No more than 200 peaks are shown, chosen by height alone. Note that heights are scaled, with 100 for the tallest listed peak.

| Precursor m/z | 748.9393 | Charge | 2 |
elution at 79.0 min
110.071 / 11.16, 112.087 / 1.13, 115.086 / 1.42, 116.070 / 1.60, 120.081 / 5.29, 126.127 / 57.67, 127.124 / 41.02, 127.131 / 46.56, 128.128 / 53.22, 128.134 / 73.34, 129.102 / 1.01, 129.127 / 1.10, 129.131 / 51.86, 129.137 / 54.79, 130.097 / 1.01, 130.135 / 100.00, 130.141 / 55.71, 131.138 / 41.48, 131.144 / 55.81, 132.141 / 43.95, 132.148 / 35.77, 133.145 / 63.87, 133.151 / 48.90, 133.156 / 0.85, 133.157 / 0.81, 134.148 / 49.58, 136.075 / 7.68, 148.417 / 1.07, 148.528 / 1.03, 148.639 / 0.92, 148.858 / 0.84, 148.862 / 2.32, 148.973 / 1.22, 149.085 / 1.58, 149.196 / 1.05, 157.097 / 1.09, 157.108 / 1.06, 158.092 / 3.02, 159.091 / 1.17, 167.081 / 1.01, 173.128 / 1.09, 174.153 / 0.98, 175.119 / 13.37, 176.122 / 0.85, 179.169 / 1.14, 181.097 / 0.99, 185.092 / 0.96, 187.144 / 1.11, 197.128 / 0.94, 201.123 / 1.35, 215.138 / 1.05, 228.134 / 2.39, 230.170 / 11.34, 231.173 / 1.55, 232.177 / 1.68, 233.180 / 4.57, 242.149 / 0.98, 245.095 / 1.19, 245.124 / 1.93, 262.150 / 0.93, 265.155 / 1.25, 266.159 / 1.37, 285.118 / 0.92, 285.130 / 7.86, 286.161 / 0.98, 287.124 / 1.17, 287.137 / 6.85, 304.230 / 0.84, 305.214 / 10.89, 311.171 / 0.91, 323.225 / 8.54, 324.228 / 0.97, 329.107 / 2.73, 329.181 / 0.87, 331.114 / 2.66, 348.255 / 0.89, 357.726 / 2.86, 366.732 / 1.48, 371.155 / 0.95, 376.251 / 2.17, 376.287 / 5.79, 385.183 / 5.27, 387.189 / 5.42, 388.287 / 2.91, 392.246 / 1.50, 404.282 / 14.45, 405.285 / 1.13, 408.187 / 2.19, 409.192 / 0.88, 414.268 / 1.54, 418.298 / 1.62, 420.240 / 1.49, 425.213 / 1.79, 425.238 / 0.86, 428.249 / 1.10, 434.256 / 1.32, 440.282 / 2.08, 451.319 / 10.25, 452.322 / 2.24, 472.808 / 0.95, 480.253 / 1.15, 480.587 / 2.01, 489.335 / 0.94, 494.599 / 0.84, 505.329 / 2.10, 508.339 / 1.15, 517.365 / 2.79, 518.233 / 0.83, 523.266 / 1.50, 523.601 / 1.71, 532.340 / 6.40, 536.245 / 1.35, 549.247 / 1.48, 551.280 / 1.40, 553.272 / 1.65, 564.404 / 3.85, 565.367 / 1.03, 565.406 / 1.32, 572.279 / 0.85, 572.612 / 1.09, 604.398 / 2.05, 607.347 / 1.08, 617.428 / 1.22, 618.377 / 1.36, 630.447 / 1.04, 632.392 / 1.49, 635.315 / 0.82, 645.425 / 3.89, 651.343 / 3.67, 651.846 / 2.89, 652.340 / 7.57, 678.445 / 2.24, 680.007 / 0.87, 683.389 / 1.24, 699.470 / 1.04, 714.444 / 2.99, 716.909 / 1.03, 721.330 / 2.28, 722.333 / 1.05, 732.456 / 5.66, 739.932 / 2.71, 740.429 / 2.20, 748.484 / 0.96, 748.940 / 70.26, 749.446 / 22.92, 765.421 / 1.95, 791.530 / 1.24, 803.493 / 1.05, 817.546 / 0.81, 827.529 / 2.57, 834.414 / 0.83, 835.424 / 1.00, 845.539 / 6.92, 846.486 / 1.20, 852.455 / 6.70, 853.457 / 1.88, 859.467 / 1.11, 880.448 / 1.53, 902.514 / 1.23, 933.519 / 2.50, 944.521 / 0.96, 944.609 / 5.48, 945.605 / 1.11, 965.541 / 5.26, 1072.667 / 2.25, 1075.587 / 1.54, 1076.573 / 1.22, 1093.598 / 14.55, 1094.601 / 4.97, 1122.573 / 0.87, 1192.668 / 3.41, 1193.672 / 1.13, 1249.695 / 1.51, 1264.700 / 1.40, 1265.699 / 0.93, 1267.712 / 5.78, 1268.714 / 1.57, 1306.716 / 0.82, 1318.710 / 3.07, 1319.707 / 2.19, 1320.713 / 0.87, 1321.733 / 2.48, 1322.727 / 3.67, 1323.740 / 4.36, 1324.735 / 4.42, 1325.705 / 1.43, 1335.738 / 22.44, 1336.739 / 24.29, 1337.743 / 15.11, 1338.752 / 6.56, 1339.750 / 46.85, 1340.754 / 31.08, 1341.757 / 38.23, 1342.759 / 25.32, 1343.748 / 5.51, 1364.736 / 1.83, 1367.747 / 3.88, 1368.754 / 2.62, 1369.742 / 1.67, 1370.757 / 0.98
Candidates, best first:
1. [TMTpro]-VQISLVQYSR: almost certain, 99%
Calculated mass: 1495.8683 Da
Precursor error: -2.9 ppm
Bond coverage: 9 of 9
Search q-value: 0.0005
Observed mass: 1495.864 Da
Residues the ladder does not order: none
Identified fragments: 112.087 = Imm-R-NH3; 126.127 = reporter; 127.124 = reporter; 127.131 = reporter; 128.128 = reporter; 128.134 = reporter; 129.127 = reporter; 129.131 = reporter; 129.137 = reporter; 130.135 = reporter; 130.141 = reporter; 131.138 = reporter; 131.144 = reporter; 132.141 = reporter; 132.148 = reporter; 133.145 = reporter; 133.151 = reporter; 133.156 = reporter; 133.157 = reporter; 134.148 = reporter; 136.075 = Imm-Y; 157.108 = y1-H2O; 158.092 = y1-NH3; 175.119 = y1; 176.122 = y1 13C; 245.124 = y2-NH3; 262.150 = y2; 305.214 = whole tag; 311.171 = int. QIS-H2O; 329.181 = int. QIS; 376.287 = a1; 404.282 = b1; 405.285 = b1 13C; 408.187 = y3-NH3; 409.192 = y3-NH3 13C; 425.213 = y3; 428.249 = int. SLVQ; 532.340 = b2; 536.245 = y4-NH3; 553.272 = y4; 617.428 = a3; 635.315 = y5-NH3; 645.425 = b3; 652.340 = y5; 714.444 = b4-H2O; 732.456 = b4; 739.932 = prec-H2O(2+); 740.429 = prec-H2O(2+) 13C; 748.940 = prec(2+); 749.446 = prec(2+) 13C; 765.421 = y6; 817.546 = a5; 827.529 = b5-H2O; 835.424 = y7-NH3; 845.539 = b5; 852.455 = y7; 853.457 = y7 13C; 944.609 = b6; 945.605 = b6 13C; 965.541 = y8; 1072.667 = b7; 1075.587 = y9-H2O; 1076.573 = y9-NH3; 1093.598 = y9; 1094.601 = y9 13C
Another precursor seems to contribute: [TMTpro]-ALELDSNLYR [z=2] - 489.335 = b2; 618.377 = b3; 846.486 = b5; 880.448 = y7; 933.519 = b6; 1122.573 = y9

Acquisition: The sample was obtained from Homo sapiens. Enzyme used for proteolysis: trypsin. Acquisition: HCD on Orbitrap Exploris 480.